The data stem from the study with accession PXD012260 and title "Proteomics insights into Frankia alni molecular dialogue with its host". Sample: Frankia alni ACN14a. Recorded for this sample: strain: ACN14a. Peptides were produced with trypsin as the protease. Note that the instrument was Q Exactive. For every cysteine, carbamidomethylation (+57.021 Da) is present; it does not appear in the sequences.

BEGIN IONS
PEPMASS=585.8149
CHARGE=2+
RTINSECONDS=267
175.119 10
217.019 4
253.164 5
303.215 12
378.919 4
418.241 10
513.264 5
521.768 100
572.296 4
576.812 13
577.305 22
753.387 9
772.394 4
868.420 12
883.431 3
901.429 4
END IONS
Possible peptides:
1. LREGPAEDRK 90%
PTMs: none | Molecular formula: C48H83N17O17 | Calculated mass: 1169.6153 Da | Precursor mass error: -0.0 ppm | Share of listed intensity explained: 43% | Bond coverage: 4 of 9 | Protein match: Two-component system response regulator (FRAAL3783, Q0RJ86) | Location: 139-148 | Taxon: Frankia alni | Neutral mass: 1169.615 Da
Fragment assignments: b(2)-NH3 (253.164) | y(2) (303.215) | y(3) (418.241) | p-H2O++ (576.812) | p-NH3++ (577.305) | b(7) (753.387) | y(7) (772.394) | b(8) (868.420) | y(8)-H2O (883.431) | y(8) (901.429)